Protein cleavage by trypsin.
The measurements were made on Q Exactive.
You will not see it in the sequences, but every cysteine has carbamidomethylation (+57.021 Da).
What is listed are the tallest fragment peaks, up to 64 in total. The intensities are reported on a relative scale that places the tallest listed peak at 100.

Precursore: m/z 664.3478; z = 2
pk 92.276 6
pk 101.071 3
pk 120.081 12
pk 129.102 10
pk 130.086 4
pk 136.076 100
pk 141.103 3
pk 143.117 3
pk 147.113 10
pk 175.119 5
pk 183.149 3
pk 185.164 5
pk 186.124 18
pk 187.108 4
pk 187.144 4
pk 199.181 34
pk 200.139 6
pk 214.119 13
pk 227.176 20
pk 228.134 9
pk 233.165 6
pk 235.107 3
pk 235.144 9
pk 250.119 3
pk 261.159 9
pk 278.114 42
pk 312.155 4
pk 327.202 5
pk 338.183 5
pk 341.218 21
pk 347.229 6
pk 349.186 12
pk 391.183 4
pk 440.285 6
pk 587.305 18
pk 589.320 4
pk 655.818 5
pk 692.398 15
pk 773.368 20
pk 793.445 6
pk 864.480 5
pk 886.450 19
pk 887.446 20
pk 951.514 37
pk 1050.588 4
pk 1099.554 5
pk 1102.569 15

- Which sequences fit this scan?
  GGYVSATPTFTVK
How sure: firm
Other candidates: none

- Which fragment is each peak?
  F immonium at 120.081 | y1-H2O+ at 129.102 | y1-NH3+ at 130.086 | Y immonium at 136.076 | y1+ at 147.113 | VS internal at 187.108 | a3+ at 250.119 | b3+ at 278.114 | y3+ at 347.229 | y6+ at 692.398 | y7+ at 793.445 | y8+ at 864.480 | y9+ at 951.514 | y10+ at 1050.588
Probably co-isolated: IINVIGEPVDEK, charge 2, m/z 663.37; its peaks: b2+ at 227.176 | b3+ at 341.218 | y3+ at 391.183 | b4+ at 440.285 | y5+ at 587.305 | y7+ at 773.368 | y8+ at 886.450